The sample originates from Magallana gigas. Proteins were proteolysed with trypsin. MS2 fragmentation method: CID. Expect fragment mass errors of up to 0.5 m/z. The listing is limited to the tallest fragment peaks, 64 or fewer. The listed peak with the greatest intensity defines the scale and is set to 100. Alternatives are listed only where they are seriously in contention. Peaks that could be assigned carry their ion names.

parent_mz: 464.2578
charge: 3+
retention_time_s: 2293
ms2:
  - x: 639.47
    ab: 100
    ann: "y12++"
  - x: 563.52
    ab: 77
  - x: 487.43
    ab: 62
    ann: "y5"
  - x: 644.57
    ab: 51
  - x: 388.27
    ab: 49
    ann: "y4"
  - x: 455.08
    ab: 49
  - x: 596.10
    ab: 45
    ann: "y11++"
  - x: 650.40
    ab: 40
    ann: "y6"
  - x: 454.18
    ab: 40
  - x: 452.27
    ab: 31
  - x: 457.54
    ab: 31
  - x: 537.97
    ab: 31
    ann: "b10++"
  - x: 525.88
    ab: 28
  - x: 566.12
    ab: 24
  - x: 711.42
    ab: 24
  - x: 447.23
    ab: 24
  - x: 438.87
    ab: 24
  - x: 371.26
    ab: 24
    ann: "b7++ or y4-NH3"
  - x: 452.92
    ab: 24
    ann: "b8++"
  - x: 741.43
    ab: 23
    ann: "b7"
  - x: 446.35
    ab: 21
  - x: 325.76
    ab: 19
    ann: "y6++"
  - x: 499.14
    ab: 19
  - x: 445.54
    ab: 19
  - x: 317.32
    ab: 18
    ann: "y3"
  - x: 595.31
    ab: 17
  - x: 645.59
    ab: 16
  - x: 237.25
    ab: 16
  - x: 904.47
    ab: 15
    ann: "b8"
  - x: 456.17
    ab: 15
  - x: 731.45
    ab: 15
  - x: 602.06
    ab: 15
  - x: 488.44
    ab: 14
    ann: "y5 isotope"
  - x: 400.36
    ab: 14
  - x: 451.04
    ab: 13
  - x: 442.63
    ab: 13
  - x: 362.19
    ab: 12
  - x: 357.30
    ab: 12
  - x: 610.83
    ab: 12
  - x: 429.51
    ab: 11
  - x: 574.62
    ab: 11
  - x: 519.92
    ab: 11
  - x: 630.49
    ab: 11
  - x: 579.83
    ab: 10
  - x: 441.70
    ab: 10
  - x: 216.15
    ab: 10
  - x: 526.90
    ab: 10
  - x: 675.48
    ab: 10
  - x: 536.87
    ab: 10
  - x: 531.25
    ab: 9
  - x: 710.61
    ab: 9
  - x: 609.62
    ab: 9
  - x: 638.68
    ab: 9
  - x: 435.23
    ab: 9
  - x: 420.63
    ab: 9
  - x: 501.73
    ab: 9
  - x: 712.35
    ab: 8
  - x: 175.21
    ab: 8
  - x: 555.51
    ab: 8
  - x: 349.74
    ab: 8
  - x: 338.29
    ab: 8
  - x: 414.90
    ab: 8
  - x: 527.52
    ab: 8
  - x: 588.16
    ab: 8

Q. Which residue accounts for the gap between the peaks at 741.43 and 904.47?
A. The distance between the peaks is 163.04, which fits the residue mass of tyrosine (Y), 163.06.

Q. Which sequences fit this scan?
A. LSKPEDAYVAIGK
Estimated confidence: 99%

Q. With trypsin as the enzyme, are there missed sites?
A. No site was missed.